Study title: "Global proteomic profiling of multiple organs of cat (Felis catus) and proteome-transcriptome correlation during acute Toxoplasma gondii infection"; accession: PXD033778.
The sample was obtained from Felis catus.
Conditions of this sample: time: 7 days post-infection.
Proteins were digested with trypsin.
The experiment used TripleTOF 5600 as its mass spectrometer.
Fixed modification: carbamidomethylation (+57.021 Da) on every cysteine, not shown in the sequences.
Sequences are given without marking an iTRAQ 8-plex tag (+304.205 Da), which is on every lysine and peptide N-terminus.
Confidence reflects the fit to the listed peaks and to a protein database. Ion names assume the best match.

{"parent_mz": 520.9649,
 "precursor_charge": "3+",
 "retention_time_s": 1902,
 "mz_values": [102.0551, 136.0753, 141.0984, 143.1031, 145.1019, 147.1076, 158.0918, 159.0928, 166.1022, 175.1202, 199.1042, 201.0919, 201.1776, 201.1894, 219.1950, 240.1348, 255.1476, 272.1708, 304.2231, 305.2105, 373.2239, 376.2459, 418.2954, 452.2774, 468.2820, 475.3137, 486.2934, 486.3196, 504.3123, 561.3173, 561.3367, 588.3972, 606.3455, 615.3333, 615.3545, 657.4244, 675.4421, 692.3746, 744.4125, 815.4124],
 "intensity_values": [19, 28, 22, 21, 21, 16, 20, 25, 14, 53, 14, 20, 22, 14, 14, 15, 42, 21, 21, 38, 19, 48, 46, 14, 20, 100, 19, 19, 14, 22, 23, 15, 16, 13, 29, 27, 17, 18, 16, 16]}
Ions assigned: y1 175.1202, y2 272.1708, y3 373.2239, y5 615.3545, y7 815.4124, b1 418.2954, b2 475.3137, b3 588.3972, b4 675.4421, y1-17 158.0918, y2-17 255.1476, b4-18 657.4244, imm. E 102.0551, cleaved tag 305.2105
Peptide: LGLSAAEEITPR
Conf.: firm
PTMs: only the fixed ones
Elemental formula: C61[13C]7H117N18[15N]O22
Mass error: -6.2 ppm
Matched intensity: 48%
Bonds covered: 9 of 11
From protein: PAXX non-homologous end joining factor (PAXX, A0ABI8AEU9)
Location: 224-235